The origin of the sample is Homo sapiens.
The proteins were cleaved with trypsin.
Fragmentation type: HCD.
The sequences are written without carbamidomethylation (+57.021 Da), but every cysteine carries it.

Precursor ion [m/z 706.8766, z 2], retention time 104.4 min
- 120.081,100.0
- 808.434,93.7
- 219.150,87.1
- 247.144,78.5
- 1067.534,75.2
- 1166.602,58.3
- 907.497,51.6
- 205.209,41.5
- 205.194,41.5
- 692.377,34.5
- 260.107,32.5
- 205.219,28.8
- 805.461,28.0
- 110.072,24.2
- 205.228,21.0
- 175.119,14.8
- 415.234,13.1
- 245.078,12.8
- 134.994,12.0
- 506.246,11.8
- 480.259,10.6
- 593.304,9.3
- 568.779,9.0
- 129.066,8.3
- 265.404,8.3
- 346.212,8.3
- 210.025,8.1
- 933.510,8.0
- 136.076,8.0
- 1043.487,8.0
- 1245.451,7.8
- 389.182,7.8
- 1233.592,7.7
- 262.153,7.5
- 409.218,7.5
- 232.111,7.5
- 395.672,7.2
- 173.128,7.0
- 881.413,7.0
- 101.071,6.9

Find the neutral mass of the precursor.
M = (m/z − 1.00728) × 2 = 1411.739 Da.

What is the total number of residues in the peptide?
The peptide has 12 residues.

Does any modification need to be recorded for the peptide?
No reportable modification.

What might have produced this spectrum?
FVVCVSQLAFSR
How sure: 99%

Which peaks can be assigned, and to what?
imm. Q 101.071 | imm. F 120.081 | y1 175.119 | a2 219.150 | internal VC-CO 232.111 | b2 247.144 | internal VC 260.107 | y2 262.153 | b3 346.212 | y3 409.218 | y4 480.259 | b4 506.246 | y7 808.434 | y8 907.497 | y9 1067.534 | y10 1166.602